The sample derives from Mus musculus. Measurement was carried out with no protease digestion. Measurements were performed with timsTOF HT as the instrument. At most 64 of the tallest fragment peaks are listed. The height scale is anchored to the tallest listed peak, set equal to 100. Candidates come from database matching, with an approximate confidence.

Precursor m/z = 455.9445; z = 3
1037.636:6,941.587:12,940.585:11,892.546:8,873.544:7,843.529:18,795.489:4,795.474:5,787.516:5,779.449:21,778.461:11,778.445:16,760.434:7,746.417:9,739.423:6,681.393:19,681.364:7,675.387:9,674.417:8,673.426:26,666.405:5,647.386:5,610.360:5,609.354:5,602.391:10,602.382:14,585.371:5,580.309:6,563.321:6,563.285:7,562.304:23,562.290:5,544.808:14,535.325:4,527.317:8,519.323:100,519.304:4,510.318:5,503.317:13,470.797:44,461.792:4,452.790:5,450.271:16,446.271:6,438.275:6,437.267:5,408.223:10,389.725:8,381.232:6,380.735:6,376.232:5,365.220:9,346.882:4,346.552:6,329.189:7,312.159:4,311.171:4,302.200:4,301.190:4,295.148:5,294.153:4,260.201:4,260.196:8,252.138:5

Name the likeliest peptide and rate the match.
QSLPPGLAVKDLK
Match confidence: very strong

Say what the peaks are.
  260.196 y2
  301.190 a3
  311.171 b3-H2O
  312.159 b3-NH3
  346.552 y10+++
  365.220 int. LPPG
  408.223 b4-H2O
  438.275 int. PGLAV
  450.271 parent-NH3+++
  461.792 y9-H2O++
  470.797 y9++
  503.317 y4
  510.318 y10-H2O++
  519.323 y10++
  535.325 int. PPGLAV
  544.808 b11-H2O++
  562.304 b6-H2O
  563.285 b6-NH3
  580.309 b6
  585.371 y5-NH3
  602.391 y5
  610.360 b12++
  673.426 y6
  675.387 b7-H2O
  746.417 b8-H2O
  843.529 y8
  940.585 y9
  941.587 y9 iso1
  1037.636 y10